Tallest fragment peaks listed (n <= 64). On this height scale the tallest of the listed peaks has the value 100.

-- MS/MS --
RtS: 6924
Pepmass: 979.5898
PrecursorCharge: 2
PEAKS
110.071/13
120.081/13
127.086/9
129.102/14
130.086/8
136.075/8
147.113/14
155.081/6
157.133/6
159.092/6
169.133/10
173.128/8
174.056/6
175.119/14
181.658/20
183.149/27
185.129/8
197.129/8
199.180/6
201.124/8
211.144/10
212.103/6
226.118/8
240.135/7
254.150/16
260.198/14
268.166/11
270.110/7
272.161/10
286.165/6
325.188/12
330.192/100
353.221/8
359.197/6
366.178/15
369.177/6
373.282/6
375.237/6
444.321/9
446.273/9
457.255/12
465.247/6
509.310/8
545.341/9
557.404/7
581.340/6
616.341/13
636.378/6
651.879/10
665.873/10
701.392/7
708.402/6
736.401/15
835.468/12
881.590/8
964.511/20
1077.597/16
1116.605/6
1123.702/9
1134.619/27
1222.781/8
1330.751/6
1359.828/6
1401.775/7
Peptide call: LGTVVEHVELGPVALALLK
How sure: 0.99
PTMs: none
Chemical formula: C91H156N22O25
Calculated mass: 1957.1612 Da
Matched intensity: 47%
Bonds covered: 14 of 18
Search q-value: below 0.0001
Protein: Conserved protein (Rv0811c, I6X9V3)
Species: Mycobacterium tuberculosis
Assigned peaks: y1+ (147.113), y2+ (260.198), y3+ (373.282), y4+ (444.321), y5+ (557.404), y9+ (881.590), y11+ (1123.702), y12+ (1222.781), y13+ (1359.828), b3+ (272.161), b7+ (736.401), b8+ (835.468), b9+ (964.511), b10+ (1077.597), b11+ (1134.619), b12++ (616.341), b13+ (1330.751), b13++ (665.873), b14+ (1401.775), b14++ (701.392), y1-H2O+ (129.102), y1-NH3+ (130.086), b3-H2O+ (254.150), b4-H2O+ (353.221), b11-H2O+ (1116.605), a7+ (708.402), int(LGP) (268.166), int(GPVA) (325.188), int(VEH) (366.178), int(VVEH) (465.247), immonium H (110.071)

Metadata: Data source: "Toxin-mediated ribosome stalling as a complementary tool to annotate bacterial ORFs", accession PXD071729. Material from Mycobacterium tuberculosis H37Rv was analysed. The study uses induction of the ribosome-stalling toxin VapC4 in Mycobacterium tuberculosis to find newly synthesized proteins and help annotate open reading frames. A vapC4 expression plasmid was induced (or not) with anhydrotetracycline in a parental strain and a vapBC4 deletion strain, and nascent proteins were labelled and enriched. Digestion enzyme: trypsin. Which instrument? Orbitrap Eclipse.